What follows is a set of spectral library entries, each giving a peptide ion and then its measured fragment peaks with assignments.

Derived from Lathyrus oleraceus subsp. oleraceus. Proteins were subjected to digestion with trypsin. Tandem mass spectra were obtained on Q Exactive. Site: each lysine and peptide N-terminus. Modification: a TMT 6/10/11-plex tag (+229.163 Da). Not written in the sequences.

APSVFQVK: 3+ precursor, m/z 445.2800
120.0810 : 100 [immonium F]
155.1188 : 1
165.1022 : 8
167.0817 : 1 [int. PS-H2O]
173.1497 : 3
182.1288 : 3
183.1128 : 7
185.0923 : 2 [int. PS]
186.1525 : 3
200.1393 : 2
230.1701 : 32 [tag ion]
248.1814 : 2
253.2468 : 49
255.2503 : 33
256.1657 : 1
257.2612 : 15
259.1078 : 2
259.2674 : 8
266.1493 : 2 [int. PSV-H2O]
273.2123 : 15 [a1]
276.1342 : 5 [int. FQ]
284.1602 : 1 [int. PSV]
301.2072 : 45 [b1]
331.2534 : 1
354.2708 : 1
359.2478 : 1 [y1-NH3]
375.2721 : 1
376.2754 : 56 [y1]
386.2607 : 1
398.2597 : 5 [b2]
439.2867 : 1
455.2813 : 2
457.2971 : 17 [a3]
467.2814 : 17 [b3-H2O]
475.3441 : 40 [y2]
484.2886 : 3
485.2921 : 59 [b3]
526.3562 : 2
538.3533 : 4
554.3505 : 4
556.3656 : 42 [a4]
566.3494 : 6 [b4-H2O]
584.3602 : 42 [b4]
585.3912 : 5 [y3-H2O]
586.3754 : 21 [y3-NH3]
603.4028 : 11 [y3]
703.4329 : 4 [a5]
715.4341 : 1
731.4284 : 6 [b5]
750.4728 : 2 [y4]
Probability: 99%

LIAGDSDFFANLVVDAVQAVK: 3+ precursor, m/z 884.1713
120.0810 : 70 [immonium F]
143.1182 : 1
173.1498 : 1
186.0875 : 4 [int. AN]
187.0718 : 2 [int. DA]
191.1181 : 3 [int. FA-CO]
200.1034 : 2 [int. QA]
203.0667 : 2 [int. DS]
213.1601 : 1 [int. LV]
215.1027 : 3 [int. VD]
219.1127 : 3 [int. FA]
228.1344 : 4 [int. NL]
230.1702 : 18 [tag ion]
253.2494 : 25
254.1505 : 1
255.2522 : 22
257.2594 : 13
259.2661 : 8
267.1497 : 2 [int. FF-CO]
282.1452 : 1
282.1818 : 1
286.1400 : 5 [int. VDA]
295.1451 : 2 [int. FF]
299.1713 : 6 [int. ANL]
314.1708 : 2 [int. VVD]
315.2593 : 3 [a1]
327.2040 : 2 [int. NLV]
333.1556 : 5 [int. FAN]
339.2023 : 1
341.2177 : 1
343.2542 : 11 [b1]
350.2162 : 2
353.2192 : 2
357.1047 : 1
366.1822 : 1 [int. FFA]
376.2756 : 37 [y1]
385.2098 : 2 [int. VVDA]
393.7304 : 1
399.2712 : 3
414.2002 : 2 [int. DAVQ]
428.3449 : 1 [a2]
446.1531 : 2
456.3387 : 15 [b2]
475.3445 : 26 [y2]
485.2366 : 2
500.2881 : 1
513.2718 : 1
527.3759 : 14 [b3]
546.3815 : 26 [y3]
584.3971 : 5 [b4]
656.4299 : 3 [y4-H2O]
657.4136 : 8 [y4-NH3]
674.4400 : 19 [y4]
699.4240 : 19 [b5]
773.5087 : 10 [y5]
786.4561 : 4 [b6]
803.4868 : 1
829.4986 : 1
844.5440 : 8 [y6]
900.4841 : 2
901.4833 : 100 [b7]
959.5695 : 10 [y7]
1020.5596 : 6 [a8]
1030.5466 : 1 [b8-H2O]
1047.5574 : 1
1048.5524 : 86 [b8]
1058.6439 : 11 [y8]
1149.6167 : 2
1157.7115 : 5 [y9]
1167.6284 : 4 [a9]
1195.6219 : 27 [b9]
1266.6593 : 14 [b10]
1352.7186 : 1
1380.7048 : 15 [b11]
1382.6930 : 2
1493.7859 : 28 [b12]
Probability: 99%

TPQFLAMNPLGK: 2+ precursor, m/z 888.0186
110.0721 : 3
115.0865 : 4
120.0806 : 4 [immonium F]
136.0756 : 2
167.0815 : 1
173.1496 : 13
175.1190 : 1
175.1566 : 2
183.1492 : 1
186.1529 : 7
188.1597 : 3
198.1239 : 3
226.1185 : 24
230.1701 : 80 [tag ion]
233.1645 : 1
238.1175 : 1
243.1444 : 1
246.0907 : 2
248.1806 : 3
253.2481 : 100
255.2509 : 69
257.2608 : 35
259.1966 : 3
259.2668 : 21
261.1597 : 1
276.1338 : 1
278.1134 : 2
278.1814 : 2
287.1915 : 12
301.2441 : 1
303.2228 : 28 [a1]
313.2072 : 2
313.2433 : 2
317.1274 : 2 [int. AMN]
329.2384 : 2
331.2175 : 38 [b1]
332.1967 : 2 [int. FLA]
345.1927 : 2
351.3118 : 3
356.1584 : 1
373.1865 : 19 [int. PQF]
376.2753 : 14 [y1]
384.2447 : 2
433.2970 : 29 [y2]
442.3232 : 2
443.2289 : 1
445.2985 : 1
458.2764 : 3
473.3293 : 2
486.2717 : 6 [int. PQFL]
488.3166 : 3
513.2444 : 1
528.3360 : 5 [a3]
529.3138 : 3
546.3817 : 4 [y3]
556.2905 : 1
556.3295 : 13 [b3]
556.3661 : 1
557.3022 : 7
575.2681 : 1
597.4286 : 1
612.3491 : 2
625.4228 : 2 [y4-H2O]
626.3263 : 1
643.4337 : 58 [y4]
659.3693 : 1
675.4023 : 13 [a4]
688.3478 : 2 [int. PQFLAM]
703.3974 : 20 [b4]
740.4459 : 4 [y5-NH3]
757.4762 : 14 [y5]
768.4465 : 1
785.3667 : 1
788.4854 : 5 [a5]
802.3909 : 1
816.4810 : 11 [b5]
843.4927 : 1
859.5211 : 1
879.5015 : 1 [p-NH3++]
959.5531 : 10 [y7]
990.5648 : 2 [a7]
1018.5540 : 6 [b7]
1072.6390 : 5 [y8]
1132.6010 : 7 [b8]
1145.5216 : 1
1219.7023 : 3 [y9]
1395.9364 : 1
1428.7925 : 1
1444.8180 : 3 [y11]
1481.3070 : 1
1620.9094 : 2
Probability: 99%

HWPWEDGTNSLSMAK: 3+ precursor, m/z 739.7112
110.0716 : 5 [immonium H]
120.0810 : 3
125.0712 : 4
136.0757 : 4
143.0816 : 4
155.1196 : 2
157.0608 : 2
159.0916 : 13 [immonium W]
170.0597 : 3
173.0557 : 2 [int. DG]
173.1496 : 11
175.1194 : 3
175.1565 : 3
184.0717 : 3 [int. NS-H2O]
186.1530 : 5
188.1596 : 3
191.0848 : 3 [int. SM-CO]
199.0711 : 2
201.1234 : 3 [int. SL]
202.0821 : 6 [int. NS]
210.0874 : 1
216.0982 : 3 [int. TN]
219.0798 : 2 [int. SM]
227.0661 : 1
228.0978 : 2
229.1668 : 1
230.1701 : 81 [tag ion]
247.1969 : 3
248.1808 : 3
253.2482 : 100
255.1088 : 2
255.2532 : 86
256.0925 : 3
256.1441 : 18 [int. WP-CO]
257.2607 : 54
259.2682 : 39
263.1298 : 2
270.1450 : 1
273.2125 : 2
284.1391 : 16 [int. WP]
303.1298 : 2 [int. TNS]
313.2434 : 2
316.1291 : 2 [int. WE]
325.1143 : 1
339.2339 : 22 [a1]
343.2538 : 1
344.2130 : 1
345.2488 : 6
349.1138 : 2
351.3112 : 4
366.2256 : 3
367.1250 : 2
367.2289 : 94 [b1]
370.1357 : 2
376.2753 : 46 [y1]
401.2342 : 2
413.1822 : 8 [int. PWE]
447.3126 : 57 [y2]
469.2476 : 2
486.3240 : 1
490.3187 : 1
509.3185 : 8
521.3032 : 3
523.0197 : 1
525.3134 : 26 [a2]
528.2108 : 8 [int. PWED]
530.3090 : 3
553.3084 : 83 [b2]
569.2303 : 3
578.3533 : 28 [y3]
585.2294 : 3 [int. PWEDG]
587.3714 : 7
596.3286 : 2
601.7830 : 1
622.3651 : 7 [a3]
643.3634 : 3
647.3733 : 2 [y4-H2O]
649.3792 : 1
650.3601 : 21 [b3]
664.3776 : 2
665.3852 : 69 [y4]
668.2653 : 2
736.3460 : 1
778.4710 : 10 [y5]
808.4467 : 19 [a4]
836.4387 : 14 [b4]
865.4988 : 8 [y6]
937.4912 : 2 [a5]
946.5284 : 13
965.4836 : 22 [b5]
979.5405 : 2 [y7]
1080.5117 : 16 [b6]
1137.5291 : 12 [b7]
1176.8025 : 2
1220.5675 : 7 [b8-H2O]
1478.8434 : 7
1495.9860 : 2
1519.3281 : 2
1694.6149 : 2
2012.5918 : 2
Probability: 99%